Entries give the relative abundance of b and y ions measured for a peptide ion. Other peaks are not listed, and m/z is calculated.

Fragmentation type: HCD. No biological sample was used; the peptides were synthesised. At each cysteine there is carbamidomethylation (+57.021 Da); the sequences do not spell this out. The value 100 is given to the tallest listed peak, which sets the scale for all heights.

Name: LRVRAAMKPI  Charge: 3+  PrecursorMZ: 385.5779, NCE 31
(229.1547, 25) "y2", (263.1846, 3) "b4²⁺", (270.1924, 2) "b2", (334.2217, 3) "b6²⁺",
(399.7420, 13) "b7²⁺", (443.2706, 1) "y8²⁺", (463.7895, 100) "b8²⁺", (521.3211, 25) "y9²⁺",
(559.3272, 4) "y5"

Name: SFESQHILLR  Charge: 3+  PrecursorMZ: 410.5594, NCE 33
(175.1190, 100) "y1", (235.1077, 12) "b2", (288.2030, 31) "y2", (326.2187, 19) "y5²⁺",
(401.2871, 58) "y3", (433.7640, 13) "y7²⁺", (498.2853, 8) "y8²⁺", (514.3712, 51) "y4",
(651.4301, 51) "y5", (779.4886, 13) "y6", (866.5207, 11) "y7"

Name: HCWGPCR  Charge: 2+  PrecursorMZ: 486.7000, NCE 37
(175.1190, 20) "y1", (298.0968, 42) "b2", (335.1496, 2) "y2", (432.2024, 11) "y3",
(484.1761, 3) "b3", (489.2238, 48) "y4", (541.1976, 6) "b4", (675.3032, 85) "y5",
(835.3338, 100) "y6"

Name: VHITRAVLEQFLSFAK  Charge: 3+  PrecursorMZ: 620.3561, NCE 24
(147.1128, 4) "y1", (218.1499, 1) "y2", (237.1346, 34) "b2", (339.7059, 1) "b6²⁺",
(350.2187, 7) "b3", (365.2183, 2) "y3", (389.2401, 10) "b7²⁺", (445.7822, 9) "b8²⁺",
(452.2504, 5) "y4", (485.2556, 1) "y8²⁺", (510.3035, 10) "b9²⁺", (541.7977, 2) "y9²⁺",
(565.3344, 4) "y5", (574.3328, 11) "b10²⁺", (647.8669, 8) "b11²⁺", (704.4090, 4) "b12²⁺",
(704.9010, 3) "y12²⁺", (712.4028, 8) "y6", (747.9250, 3) "b13²⁺", (755.4248, 22) "y13²⁺",
(777.4730, 3) "b7", (811.9669, 100) "y14²⁺", (840.4614, 8) "y7", (856.9778, 2) "b15²⁺",
(880.4963, 4) "y15²⁺", (969.5040, 7) "y8", (1019.5997, 2) "b9", (1082.5880, 3) "y9"

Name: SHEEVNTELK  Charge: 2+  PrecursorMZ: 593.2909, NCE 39
(147.1128, 29) "y1", (225.0982, 100) "b2", (260.1969, 26) "y2", (354.1408, 26) "b3",
(389.2395, 4) "y3", (399.1748, 3) "b7²⁺", (483.1834, 24) "b4", (490.2871, 8) "y4",
(549.7749, 6) "y9²⁺", (582.2518, 14) "b5", (604.3301, 7) "y5", (696.2947, 9) "b6",
(703.3985, 5) "y6", (797.3424, 4) "b7", (832.4411, 6) "y7", (926.3850, 3) "b8",
(961.4836, 11) "y8"

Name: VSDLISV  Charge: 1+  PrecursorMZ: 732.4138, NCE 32
(187.1077, 7) "b2", (205.1183, 7) "y2", (302.1347, 100) "b3", (318.2024, 4) "y3",
(415.2187, 61) "b4", (528.3028, 10) "b5", (615.3348, 2) "b6"

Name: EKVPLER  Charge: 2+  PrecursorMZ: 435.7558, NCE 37
(175.1190, 19) "y1", (257.6528, 6) "y4²⁺", (258.1448, 7) "b2", (304.1616, 4) "y2",
(357.2133, 14) "b3", (417.2456, 7) "y3", (454.2660, 2) "b4", (514.2984, 100) "y4",
(613.3668, 27) "y5"

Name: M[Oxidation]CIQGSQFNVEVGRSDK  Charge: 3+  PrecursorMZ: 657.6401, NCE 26
(147.1128, 6) "y1", (308.0733, 45) "b2", (331.1850, 4) "y6²⁺", (349.1718, 2) "y3",
(395.7063, 5) "y7²⁺", (421.1574, 46) "b3", (445.2405, 6) "y8²⁺", (502.2620, 8) "y9²⁺",
(549.2159, 13) "b4", (562.2944, 18) "y5", (575.7962, 10) "y10²⁺", (606.2374, 4) "b5",
(639.8255, 8) "y11²⁺", (661.3628, 19) "y6", (683.3415, 15) "y12²⁺", (693.2695, 3) "b6",
(711.8522, 92) "y13²⁺", (775.8815, 100) "y14²⁺", (790.4053, 39) "y7", (821.3281, 12) "b7",
(832.4235, 90) "y15²⁺", (889.4738, 13) "y8", (912.4389, 19) "y16²⁺", (968.3964, 3) "b8",
(1003.5167, 12) "y9", (1082.4393, 5) "b9", (1150.5851, 6) "y10", (1422.6971, 3) "y13"

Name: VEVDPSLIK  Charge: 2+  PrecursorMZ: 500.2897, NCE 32
(147.1128, 10) "y1", (229.1183, 52) "b2", (260.1969, 8) "y2", (279.1865, 5) "y5²⁺",
(328.1867, 3) "b3", (336.7000, 2) "y6²⁺", (373.2809, 5) "y3", (460.3130, 3) "y4",
(557.3657, 100) "y5", (672.3926, 20) "y6", (740.3825, 4) "b7", (771.4611, 53) "y7",
(900.5037, 28) "y8"

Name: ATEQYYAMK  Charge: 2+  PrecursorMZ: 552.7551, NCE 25
(147.1128, 23) "y1", (173.0921, 43) "b2", (278.1533, 18) "y2", (302.1347, 3) "b3",
(349.1904, 31) "y3", (402.1915, 4) "y6²⁺", (430.1932, 4) "b4", (466.7128, 15) "y7²⁺",
(512.2537, 28) "y4", (517.2366, 27) "y8²⁺", (593.2566, 4) "b5", (675.3171, 51) "y5",
(803.3756, 65) "y6", (827.3570, 4) "b7", (932.4182, 100) "y7", (958.3975, 2) "b8",
(1033.4659, 9) "y8"

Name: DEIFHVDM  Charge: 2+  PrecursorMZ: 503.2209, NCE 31
(150.0583, 35) "y1", (245.0768, 100) "b2", (265.0853, 15) "y2", (358.1609, 7) "b3",
(364.1537, 3) "y3", (381.1862, 6) "y6²⁺", (501.2126, 38) "y4", (642.2882, 9) "b5",
(648.2810, 53) "y5", (741.3566, 5) "b6", (761.3651, 51) "y6", (856.3835, 11) "b7"

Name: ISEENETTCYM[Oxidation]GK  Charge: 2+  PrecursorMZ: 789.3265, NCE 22
(201.1234, 17) "b2", (204.1343, 42) "y2", (351.1697, 25) "y3", (459.2086, 17) "b4",
(514.2330, 33) "y4", (573.2515, 8) "b5", (624.7472, 8) "y10²⁺", (674.2637, 42) "y5",
(689.2685, 42) "y11²⁺", (702.2941, 17) "b6", (732.7845, 50) "y12²⁺", (775.3113, 42) "y6",
(803.3417, 8) "b7", (876.3590, 100) "y7", (1005.4016, 33) "y8", (1119.4446, 58) "y9",
(1248.4871, 42) "y10", (1377.5297, 25) "y11", (1464.5618, 17) "y12"

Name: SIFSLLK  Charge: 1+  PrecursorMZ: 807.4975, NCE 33
(147.1128, 39) "y1", (201.1234, 89) "b2", (260.1969, 58) "y2", (348.1918, 83) "b3",
(373.2809, 42) "y3", (435.2238, 100) "b4", (460.3130, 62) "y4", (548.3079, 27) "b5",
(607.3813, 62) "y5"

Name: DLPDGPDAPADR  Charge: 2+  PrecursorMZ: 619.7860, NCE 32
(175.1190, 10) "y1", (229.1183, 5) "b2", (371.1799, 6) "y7²⁺", (399.6907, 5) "y8²⁺",
(458.2358, 34) "y4", (498.2195, 1) "b5", (505.7305, 100) "y10²⁺", (529.2729, 38) "y5",
(562.2725, 1) "y11²⁺", (644.2998, 7) "y6", (741.3526, 20) "y7", (781.3363, 1) "b8",
(798.3741, 51) "y8", (913.4010, 32) "y9", (1010.4537, 20) "y10"